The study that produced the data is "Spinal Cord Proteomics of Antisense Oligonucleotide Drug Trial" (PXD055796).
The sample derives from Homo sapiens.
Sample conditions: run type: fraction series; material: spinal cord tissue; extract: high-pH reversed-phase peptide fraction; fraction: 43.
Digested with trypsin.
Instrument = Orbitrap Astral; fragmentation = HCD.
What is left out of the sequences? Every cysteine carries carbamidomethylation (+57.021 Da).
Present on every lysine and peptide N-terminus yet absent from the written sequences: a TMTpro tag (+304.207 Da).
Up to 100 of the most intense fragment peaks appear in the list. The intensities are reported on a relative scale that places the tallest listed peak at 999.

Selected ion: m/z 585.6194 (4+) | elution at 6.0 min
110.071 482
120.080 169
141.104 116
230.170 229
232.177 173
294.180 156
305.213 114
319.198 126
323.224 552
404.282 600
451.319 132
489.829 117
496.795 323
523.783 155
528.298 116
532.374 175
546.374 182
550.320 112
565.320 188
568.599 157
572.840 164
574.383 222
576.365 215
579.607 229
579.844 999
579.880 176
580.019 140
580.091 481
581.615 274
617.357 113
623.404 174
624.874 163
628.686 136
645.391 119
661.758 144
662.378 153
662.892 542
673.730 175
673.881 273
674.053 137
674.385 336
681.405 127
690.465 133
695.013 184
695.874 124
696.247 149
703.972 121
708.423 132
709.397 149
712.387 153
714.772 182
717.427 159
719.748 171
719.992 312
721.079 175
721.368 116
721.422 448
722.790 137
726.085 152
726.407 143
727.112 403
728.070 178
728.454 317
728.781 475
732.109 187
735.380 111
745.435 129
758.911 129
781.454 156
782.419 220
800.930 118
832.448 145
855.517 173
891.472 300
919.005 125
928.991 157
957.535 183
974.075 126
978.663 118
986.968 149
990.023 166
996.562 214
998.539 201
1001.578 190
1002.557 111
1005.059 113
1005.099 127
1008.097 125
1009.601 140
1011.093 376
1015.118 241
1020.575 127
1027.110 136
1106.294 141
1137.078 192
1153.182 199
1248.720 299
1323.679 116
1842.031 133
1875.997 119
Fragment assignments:
- y9, 1248.720
- y10 2+ +L, 681.405
- y11 2+ +Q, 745.435
- b3 +KLQ, 978.663
- b3 2+, 489.829
- b4 2+ +L, 546.374
- cleaved tag, 305.213
Leading candidate: KLQLPAGLESSKR (high)
PTMs: only the fixed ones | Formula: C86[13C]21H186N22[15N]6O28 | Monoisotopic mass: 2338.4518 Da | Matched intensity: 5% | Bonds covered: 3 of 12 | From protein: Protein FAM171A1 (FAM171A1, Q5VUB5) | Protein positions: 341-353 | Protein's organism: Homo sapiens